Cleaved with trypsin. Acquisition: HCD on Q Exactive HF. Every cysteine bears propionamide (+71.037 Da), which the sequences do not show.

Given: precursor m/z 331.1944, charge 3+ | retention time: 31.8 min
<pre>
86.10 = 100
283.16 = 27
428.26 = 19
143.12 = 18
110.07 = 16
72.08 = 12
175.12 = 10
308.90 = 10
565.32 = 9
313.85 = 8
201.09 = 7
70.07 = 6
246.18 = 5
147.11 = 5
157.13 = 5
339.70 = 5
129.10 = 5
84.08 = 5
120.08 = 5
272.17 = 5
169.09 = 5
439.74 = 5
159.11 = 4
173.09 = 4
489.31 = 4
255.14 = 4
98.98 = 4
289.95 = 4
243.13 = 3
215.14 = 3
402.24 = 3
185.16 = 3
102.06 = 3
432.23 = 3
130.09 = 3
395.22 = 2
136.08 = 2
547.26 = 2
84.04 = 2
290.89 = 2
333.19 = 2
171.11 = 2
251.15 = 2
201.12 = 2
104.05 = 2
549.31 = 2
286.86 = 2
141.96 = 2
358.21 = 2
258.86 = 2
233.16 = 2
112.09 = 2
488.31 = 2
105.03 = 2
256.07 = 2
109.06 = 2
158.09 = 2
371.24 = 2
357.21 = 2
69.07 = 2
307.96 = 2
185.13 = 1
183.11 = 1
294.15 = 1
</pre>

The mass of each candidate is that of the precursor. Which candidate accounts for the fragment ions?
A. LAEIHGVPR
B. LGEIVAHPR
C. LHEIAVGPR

Pick A, LAEIHGVPR. How many b and y ions match? 9 for A, 4 for B and 5 for C.

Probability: 0.99
Interpreted peaks: {"70.07": "Imm-P", "72.08": "Imm-V", "84.04": "Imm-E-H2O", "86.10": "Imm-L/I", "102.06": "Imm-E", "110.07": "Imm-H", "112.09": "Imm-R-NH3", "157.13": "a2", "158.09": "y1-NH3", "173.09": "internal AE-CO", "175.12": "y1", "185.13": "b2", "201.09": "internal AE", "215.14": "internal EI-CO", "243.13": "internal EI", "251.15": "internal IH", "255.14": "y2-NH3", "272.17": "y2", "283.16": "y5++", "294.15": "internal HGV", "339.70": "y6++", "371.24": "y3", "395.22": "y7-H2O++", "428.26": "y4", "439.74": "y8++", "565.32": "y5"}